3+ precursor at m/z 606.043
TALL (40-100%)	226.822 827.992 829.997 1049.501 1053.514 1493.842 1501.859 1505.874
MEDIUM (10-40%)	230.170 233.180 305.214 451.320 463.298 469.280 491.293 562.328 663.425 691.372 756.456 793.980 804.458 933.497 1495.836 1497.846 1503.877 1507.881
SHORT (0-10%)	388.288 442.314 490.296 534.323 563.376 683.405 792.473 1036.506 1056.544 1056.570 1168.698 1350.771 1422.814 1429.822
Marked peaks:
451.320 → y1 +K(+304.21)
442.314 → y2²⁺ +K(+304.21)
563.376 → y4²⁺ +LE
663.425 → y6²⁺ +AE
491.293 → b1 +(+304.21)-W
562.328 → b2 +A
691.372 → b3 +E
804.458 → b4 +L
933.497 → b5 +E
683.405 → b6²⁺ +K(+304.21)
463.298 → a1
305.214 → intact tag
Top hit: (+304.21)-WAELEK(+304.21)K(+304.21)
Certainty: 99%
Mods: a TMTpro tag on the N-terminus, a TMTpro tag on K6 and a TMTpro tag on K7 | Chemical formula: C66[13C]21H141N13[15N]6O21 | Intensity explained: 21% | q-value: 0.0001 | Protein's organism: Bdellovibrio bacteriovorus | Observed mass: 1815.107 Da

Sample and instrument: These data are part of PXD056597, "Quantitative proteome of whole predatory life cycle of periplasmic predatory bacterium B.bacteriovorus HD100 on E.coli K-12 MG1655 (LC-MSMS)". The biological source of the sample is Bdellovibrio bacteriovorus HD100. Experimental condition: strain: HD100 and K-12 MG1655; material: cell pellet; genotype: wild type; medium: Ca/HEPES buffer. Enzyme used for proteolysis: trypsin. Instrument | Orbitrap Fusion Lumos.